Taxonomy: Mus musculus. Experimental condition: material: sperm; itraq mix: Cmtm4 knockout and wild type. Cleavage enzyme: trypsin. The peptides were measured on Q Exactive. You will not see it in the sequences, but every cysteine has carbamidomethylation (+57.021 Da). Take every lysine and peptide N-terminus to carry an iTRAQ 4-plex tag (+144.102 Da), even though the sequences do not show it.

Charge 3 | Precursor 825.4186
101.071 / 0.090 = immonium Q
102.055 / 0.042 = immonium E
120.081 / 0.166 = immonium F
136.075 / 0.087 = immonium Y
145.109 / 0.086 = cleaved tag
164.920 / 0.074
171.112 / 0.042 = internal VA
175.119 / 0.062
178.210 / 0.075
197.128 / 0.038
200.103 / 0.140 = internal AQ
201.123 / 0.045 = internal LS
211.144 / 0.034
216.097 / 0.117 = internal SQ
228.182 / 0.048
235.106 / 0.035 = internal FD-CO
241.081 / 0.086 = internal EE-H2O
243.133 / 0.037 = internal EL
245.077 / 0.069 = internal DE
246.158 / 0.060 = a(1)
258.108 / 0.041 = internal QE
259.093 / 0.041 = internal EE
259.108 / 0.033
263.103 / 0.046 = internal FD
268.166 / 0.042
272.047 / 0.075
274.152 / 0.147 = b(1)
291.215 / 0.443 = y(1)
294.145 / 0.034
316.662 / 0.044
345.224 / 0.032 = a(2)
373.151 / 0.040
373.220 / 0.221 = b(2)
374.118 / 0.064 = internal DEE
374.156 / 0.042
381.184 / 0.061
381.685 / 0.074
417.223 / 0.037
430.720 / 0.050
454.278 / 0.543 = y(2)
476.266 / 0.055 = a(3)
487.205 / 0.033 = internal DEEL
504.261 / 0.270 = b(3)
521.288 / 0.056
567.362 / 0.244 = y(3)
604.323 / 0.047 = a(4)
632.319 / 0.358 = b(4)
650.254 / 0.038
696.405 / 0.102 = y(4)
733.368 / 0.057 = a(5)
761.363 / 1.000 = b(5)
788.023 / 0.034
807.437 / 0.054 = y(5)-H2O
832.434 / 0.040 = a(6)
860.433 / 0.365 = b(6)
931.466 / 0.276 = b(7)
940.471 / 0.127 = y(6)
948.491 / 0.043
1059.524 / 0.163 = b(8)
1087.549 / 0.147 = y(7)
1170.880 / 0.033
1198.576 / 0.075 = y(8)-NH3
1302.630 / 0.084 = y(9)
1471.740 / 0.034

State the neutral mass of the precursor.
Mass (neutral) 2473.234 Da, computed as (m/z − 1.00728) × 3.

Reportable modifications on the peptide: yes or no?
No modification to report.

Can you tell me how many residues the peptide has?
Residue count: 18.

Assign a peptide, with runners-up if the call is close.
EVMQEVAQLSQFDEELYK [99%]

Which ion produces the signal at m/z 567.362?
m/z 567.362 = y(3); the last 3 residues (LYK), charge 1+.

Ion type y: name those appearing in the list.
y1, y2, y3, y4, y6, y7 and y9.